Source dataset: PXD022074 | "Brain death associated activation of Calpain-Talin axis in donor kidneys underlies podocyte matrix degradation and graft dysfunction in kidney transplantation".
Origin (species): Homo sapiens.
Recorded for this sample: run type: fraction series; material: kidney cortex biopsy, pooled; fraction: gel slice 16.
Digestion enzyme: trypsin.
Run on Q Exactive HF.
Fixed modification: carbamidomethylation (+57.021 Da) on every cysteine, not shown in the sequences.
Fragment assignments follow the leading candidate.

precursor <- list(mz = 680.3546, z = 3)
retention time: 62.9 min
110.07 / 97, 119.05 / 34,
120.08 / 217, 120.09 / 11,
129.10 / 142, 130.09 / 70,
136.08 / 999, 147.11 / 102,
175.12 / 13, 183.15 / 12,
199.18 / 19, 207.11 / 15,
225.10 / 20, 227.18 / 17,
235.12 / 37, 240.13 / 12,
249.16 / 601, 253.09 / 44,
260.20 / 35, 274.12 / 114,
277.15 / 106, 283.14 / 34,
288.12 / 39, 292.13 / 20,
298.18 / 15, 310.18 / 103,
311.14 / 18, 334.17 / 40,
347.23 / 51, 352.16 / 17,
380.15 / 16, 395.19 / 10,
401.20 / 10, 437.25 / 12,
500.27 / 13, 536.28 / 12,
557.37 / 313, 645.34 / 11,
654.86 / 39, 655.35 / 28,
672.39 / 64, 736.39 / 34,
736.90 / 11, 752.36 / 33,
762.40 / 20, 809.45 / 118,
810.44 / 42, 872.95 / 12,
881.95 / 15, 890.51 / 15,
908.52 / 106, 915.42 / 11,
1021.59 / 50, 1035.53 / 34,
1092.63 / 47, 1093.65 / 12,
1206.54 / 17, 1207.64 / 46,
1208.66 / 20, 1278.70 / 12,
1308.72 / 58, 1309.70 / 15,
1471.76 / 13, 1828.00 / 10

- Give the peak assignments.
  imm(H) = 110.07 | imm(F) = 120.08 | y1-18 = 129.10 | y1-17 = 130.09 | imm(Y) = 136.08 | y1 = 147.11 | internal HD-28 = 225.10 | a2 = 249.16 | internal HD = 253.09 | y2 = 260.20 | internal GSF-18 = 274.12 | b2 = 277.15 | internal FY-28 = 283.14 | internal TDA = 288.12 | internal GSF = 292.13 | internal PLS = 298.18 | internal FY = 311.14 | b3 = 334.17 | y3 = 347.23 | internal VHD = 352.16 | internal TDAL = 401.20 | y5 = 557.37 | y12(2+) = 654.86 | y6 = 672.39 | y13(2+) = 736.39 | y7 = 809.45 | y16-18(2+) = 872.95 | y16(2+) = 881.95 | y8-18 = 890.51 | y8 = 908.52 | y9 = 1021.59 | y10 = 1092.63 | y12 = 1308.72

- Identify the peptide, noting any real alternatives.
  YLGSFYTDALVHDPLSLK
Chance of being right: 0.99

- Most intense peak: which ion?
  For m/z 136.08, the assignment is imm(Y): the immonium ion of tyrosine.

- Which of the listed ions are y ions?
  y1, y2, y3, y5, y6, y7, y8, y9, y10, y12, y13 and y16.

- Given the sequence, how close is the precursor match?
  The calculated m/z is 680.3543, so the error is +0.4 ppm.